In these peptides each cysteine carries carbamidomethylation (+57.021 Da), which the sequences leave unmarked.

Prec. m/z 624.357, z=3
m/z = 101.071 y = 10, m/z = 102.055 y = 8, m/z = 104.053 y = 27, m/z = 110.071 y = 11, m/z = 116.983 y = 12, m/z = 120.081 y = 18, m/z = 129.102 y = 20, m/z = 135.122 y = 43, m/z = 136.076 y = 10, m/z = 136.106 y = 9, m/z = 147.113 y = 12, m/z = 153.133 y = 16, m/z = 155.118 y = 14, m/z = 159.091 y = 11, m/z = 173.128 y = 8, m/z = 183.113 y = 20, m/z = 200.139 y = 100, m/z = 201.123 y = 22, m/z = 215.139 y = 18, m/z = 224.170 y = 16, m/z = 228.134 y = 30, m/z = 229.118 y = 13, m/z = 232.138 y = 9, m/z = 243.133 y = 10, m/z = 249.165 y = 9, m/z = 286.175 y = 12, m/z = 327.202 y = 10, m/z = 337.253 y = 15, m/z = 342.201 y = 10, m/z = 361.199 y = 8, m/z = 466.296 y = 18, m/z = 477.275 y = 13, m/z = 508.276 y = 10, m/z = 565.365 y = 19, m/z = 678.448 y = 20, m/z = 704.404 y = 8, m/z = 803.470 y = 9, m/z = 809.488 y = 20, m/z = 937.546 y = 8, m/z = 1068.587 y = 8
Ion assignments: 153.13 is y1 +K[Label:13C(6)], 224.17 is y2 +A, 337.25 is y3 +L, 466.30 is y4 +E, 565.37 is y5 +V, 678.45 is y6 +L, 809.49 is y7 +M, 937.55 is y8 +Q, 1068.59 is y9 +M, 228.13 is b2 +NL, 327.20 is b3 +V, 704.40 is b6 +NK[Label:13C(6)]E, 803.47 is b7 +V, 135.12 is y1-H2O, 136.11 is y1-NH3, 200.14 is a2, 201.12 is EV-CO internal, 215.14 is EL-CO internal, 229.12 is EV internal, 243.13 is EL internal, 249.17 is NK[Label:13C(6)] internal, 342.20 is LVE internal, 477.28 is VNK[Label:13C(6)]E internal, 101.07 is imm(Q), 102.06 is imm(E), 104.05 is imm(M)
Shortlist: {"NLVNK[Label:13C(6)]EVMQMLVELAK[Label:13C(6)]": "firm"}
Modifications: a heavy SILAC label on K5 and a heavy SILAC label on K16 | Calculated monoisotopic mass: 1870.0459 Da | Explained intensity: 74% | Order not fixed by the main ion series: N1-L2, N4-E6

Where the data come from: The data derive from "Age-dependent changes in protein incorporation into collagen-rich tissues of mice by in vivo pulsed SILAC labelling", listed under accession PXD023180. The sample comes from Mus musculus. Proteins were digested with trypsin. Fragmentation: HCD.